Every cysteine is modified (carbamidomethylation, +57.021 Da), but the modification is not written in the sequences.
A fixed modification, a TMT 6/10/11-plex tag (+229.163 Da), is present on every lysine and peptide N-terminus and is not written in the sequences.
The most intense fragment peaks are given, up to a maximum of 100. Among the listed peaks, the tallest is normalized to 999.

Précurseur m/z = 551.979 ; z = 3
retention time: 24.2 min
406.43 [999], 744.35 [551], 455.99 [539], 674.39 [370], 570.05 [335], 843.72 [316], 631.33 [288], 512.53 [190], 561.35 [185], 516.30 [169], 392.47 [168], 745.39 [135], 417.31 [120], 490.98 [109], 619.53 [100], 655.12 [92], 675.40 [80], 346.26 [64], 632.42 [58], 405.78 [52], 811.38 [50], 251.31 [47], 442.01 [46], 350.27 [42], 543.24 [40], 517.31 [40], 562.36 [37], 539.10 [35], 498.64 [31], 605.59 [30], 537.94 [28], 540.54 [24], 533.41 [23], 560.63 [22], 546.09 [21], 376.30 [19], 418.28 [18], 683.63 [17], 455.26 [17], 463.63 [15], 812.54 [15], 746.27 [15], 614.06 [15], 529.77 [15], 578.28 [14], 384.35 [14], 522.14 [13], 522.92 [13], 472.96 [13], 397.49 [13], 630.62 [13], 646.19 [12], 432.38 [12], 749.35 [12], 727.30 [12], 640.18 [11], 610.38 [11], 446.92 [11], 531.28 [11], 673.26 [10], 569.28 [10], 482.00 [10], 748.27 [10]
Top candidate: TTELHVLDVAGNR
P(correct): 90%
Molecular formula: C68[13C]4H121N20[15N]O23
Calculated mass: 1652.9049 Da
Backbone bonds with an ion: 8 of 12
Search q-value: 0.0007
Species: Homo sapiens
Measured neutral mass: 1652.915 Da
Termini: one end was not made by the enzyme
Fragment assignments:
m/z 406.43: b5^2
m/z 744.35: y7
m/z 455.99: b6^2
m/z 674.39: b4
m/z 570.05: b8^2
m/z 843.72: y8
m/z 631.33: y6
m/z 512.53: b7^2
m/z 561.35: b3
m/z 516.30: y5
m/z 745.39: y7 isotope
m/z 417.31: y4
m/z 490.98: y9^2
m/z 619.53: b9^2
m/z 655.12: b10^2
m/z 675.40: b4 isotope
m/z 346.26: y3
m/z 632.42: y6 isotope
m/z 811.38: b5
m/z 543.24: b3-H2O
m/z 517.31: y5 isotope
m/z 562.36: b3 isotope
m/z 533.41: a3
m/z 546.09: p-H2O^3
m/z 418.28: y4 isotope
m/z 812.54: b5 isotope

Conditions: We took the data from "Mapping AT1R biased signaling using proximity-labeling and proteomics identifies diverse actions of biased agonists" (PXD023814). Source species: Homo sapiens. Recorded for this sample: material: cells (streptavidin-enriched proximity-labeled proteins); genotype: doxycycline-inducible AT1R-APEX overexpression; extract: biotin-streptavidin enrichment; method: TMT multiplexed labeling, Orbitrap. Peptides were generated by digestion with trypsin. The method of fragmentation was CID. Fragments were measured at unit resolution, so match them within 0.5 m/z.